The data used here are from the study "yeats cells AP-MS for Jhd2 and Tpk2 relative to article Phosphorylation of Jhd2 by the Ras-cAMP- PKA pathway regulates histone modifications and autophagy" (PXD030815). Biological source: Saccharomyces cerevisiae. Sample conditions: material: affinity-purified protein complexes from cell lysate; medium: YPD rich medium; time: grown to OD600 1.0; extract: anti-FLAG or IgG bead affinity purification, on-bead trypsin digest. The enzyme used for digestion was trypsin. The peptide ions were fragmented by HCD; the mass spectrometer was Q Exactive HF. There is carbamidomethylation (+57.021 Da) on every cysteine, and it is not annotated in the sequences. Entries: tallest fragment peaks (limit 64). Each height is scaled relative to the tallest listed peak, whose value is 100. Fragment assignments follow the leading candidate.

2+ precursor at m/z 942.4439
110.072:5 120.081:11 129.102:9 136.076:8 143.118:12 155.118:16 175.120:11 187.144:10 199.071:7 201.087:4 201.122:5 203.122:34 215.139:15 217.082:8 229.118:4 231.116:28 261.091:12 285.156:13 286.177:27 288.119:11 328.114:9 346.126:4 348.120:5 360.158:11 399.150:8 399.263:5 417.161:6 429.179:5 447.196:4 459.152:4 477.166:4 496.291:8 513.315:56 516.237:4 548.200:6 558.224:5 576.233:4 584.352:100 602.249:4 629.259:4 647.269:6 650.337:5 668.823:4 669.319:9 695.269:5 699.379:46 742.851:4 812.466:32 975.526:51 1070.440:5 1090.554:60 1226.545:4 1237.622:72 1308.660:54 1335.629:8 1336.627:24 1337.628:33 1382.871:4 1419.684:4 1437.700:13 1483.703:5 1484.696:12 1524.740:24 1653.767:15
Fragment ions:
m/z 175.120: y1 +R
m/z 513.315: y4 +PIQ
m/z 584.352: y5 +A
m/z 699.379: y6 +D
m/z 812.466: y7 +L
m/z 975.526: y8 +Y
m/z 1090.554: y9 +D
m/z 1237.622: y10 +F
m/z 1308.660: y11 +A
m/z 1437.700: y12 +E
m/z 1524.740: y13 +S
m/z 1653.767: y14 +E
m/z 231.116: b2 +VM
m/z 360.158: b3 +E
m/z 447.196: b4 +S
m/z 576.233: b5 +E
m/z 647.269: b6 +A
m/z 496.291: y4-NH3
m/z 1419.684: y12-H2O
m/z 429.179: b4-H2O
m/z 558.224: b5-H2O
m/z 629.259: b6-H2O
m/z 203.122: a2
m/z 199.071: int ES-H2O
m/z 201.087: int EA
m/z 201.122: int LD-CO
m/z 217.082: int ES
m/z 229.118: int LD
m/z 261.091: int ME
m/z 288.119: int SEA
m/z 328.114: int ESE-H2O
m/z 346.126: int ESE
m/z 348.120: int MES
m/z 417.161: int ESEA
m/z 477.166: int MESE
m/z 120.081: imm(F)
m/z 136.076: imm(Y)
First choice: VMESEAFDYLDAPIQR
Est. probability: 0.99
Modified residues: none
Calculated monoisotopic mass: 1882.8771 Da
Backbone bonds with an ion: 12 of 15
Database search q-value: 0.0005
Protein's organism: Saccharomyces cerevisiae
Observed mass: 1882.873 Da
Residues the ladder does not order: V1-M2, P13-Q15